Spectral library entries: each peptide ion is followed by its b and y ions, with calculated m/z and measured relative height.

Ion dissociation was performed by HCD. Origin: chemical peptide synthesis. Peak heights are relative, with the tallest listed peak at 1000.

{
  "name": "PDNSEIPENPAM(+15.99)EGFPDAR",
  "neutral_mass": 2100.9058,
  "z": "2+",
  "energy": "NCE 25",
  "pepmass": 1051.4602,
  "mzs": [175.119,213.087,246.156,327.130,361.183,414.162,458.236,543.205,605.304,656.289,662.326,723.820,753.341,780.362,791.368,882.384,938.404,945.420,996.427,1009.441,1106.494,1164.517,1220.536,1311.552,1349.579,1440.595,1446.632,1497.616,1559.716,1644.685,1688.758,1775.791,1856.764],
  "intensities": [18,8,101,66,3,44,128,300,13,528,50,59,17,34,27,32,21,11,60,3,179,10,58,12,20,14,1000,5,82,46,21,8,25],
  "ann": ["y1","b2","y2","b3","y3","b4","y4","b5","y5","b6","y6","y13(2+)","b7","y14(2+)","y7","b8","y8","y17(2+)","b9","y9","y10","b11","y11","b12","y12","b13","y13","b14","y14","b15","y15","y16","b17"]
}

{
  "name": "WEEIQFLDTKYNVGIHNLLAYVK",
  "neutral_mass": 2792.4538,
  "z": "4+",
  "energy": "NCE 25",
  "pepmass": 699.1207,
  "mzs": [147.113,316.129,445.172,479.279,564.332,578.330,654.367,703.389,734.372,746.076,752.420,783.770,820.493,826.785,869.799,883.123,924.504],
  "intensities": [88,286,98,63,37,218,104,163,43,224,124,312,54,1000,355,69,146],
  "ann": ["y1","b2","b3","y8(2+)","y10(2+)","y15(3+)","y17(3+)","y18(3+)","b18(3+)","y19(3+)","y13(2+)","y20(3+)","y7","y21(3+)","y22(3+)","b22(3+)","y16(2+)"]
}

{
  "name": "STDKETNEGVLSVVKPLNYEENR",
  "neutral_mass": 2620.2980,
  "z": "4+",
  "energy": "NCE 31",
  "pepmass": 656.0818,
  "mzs": [175.119,189.087,289.162,418.204,453.196,481.707,517.749,531.241,547.247,561.251,581.796,631.330,662.299,680.865,710.310,724.381,730.367,776.342,780.923,824.353,830.457,845.429,858.968,923.489,937.437,962.406,980.510,1034.490,1061.475,1162.585],
  "intensities": [105,94,64,89,91,153,233,33,98,65,332,332,40,282,85,1000,70,71,642,82,53,37,68,43,53,308,56,984,217,132],
  "ann": ["y1","b2","y2","y3","b8(2+)","b9(2+)","y8(2+)","b10(2+)","y4","b5","y9(2+)","y10(2+)","b6","y11(2+)","y5","y12(2+)","b14(2+)","b7","y13(2+)","y6","y14(2+)","y22(3+)","y15(2+)","y16(2+)","y7","b9","y17(2+)","y8","b10","y9"]
}

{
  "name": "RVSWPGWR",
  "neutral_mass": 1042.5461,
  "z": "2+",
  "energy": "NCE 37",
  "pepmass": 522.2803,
  "mzs": [175.119,258.140,343.209,361.198,515.273,529.288,683.362,701.352,788.384,869.442,887.452],
  "intensities": [1000,38,53,37,196,220,292,57,262,77,190],
  "ann": ["y1","y4(2+)","b3","y2","y4","b4","b6","y5","y6","b7","y7"]
}

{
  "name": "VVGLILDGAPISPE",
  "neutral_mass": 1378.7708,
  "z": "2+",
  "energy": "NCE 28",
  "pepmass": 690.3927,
  "mzs": [148.060,199.144,245.113,256.166,332.145,369.250,482.334,542.282,595.418,613.319,670.341,710.445,767.466,785.368,838.503,898.452,935.556,1011.536,1048.640,1135.672,1181.641],
  "intensities": [12,17,1000,30,221,44,42,108,21,6,5,22,12,7,129,13,12,4,18,24,3],
  "ann": ["y1","b2","y2","b3","y3","b4","b5","y5","b6","y6","y7","b7","b8","y8","b9","y9","b10","y10","b11","b12","y12"]
}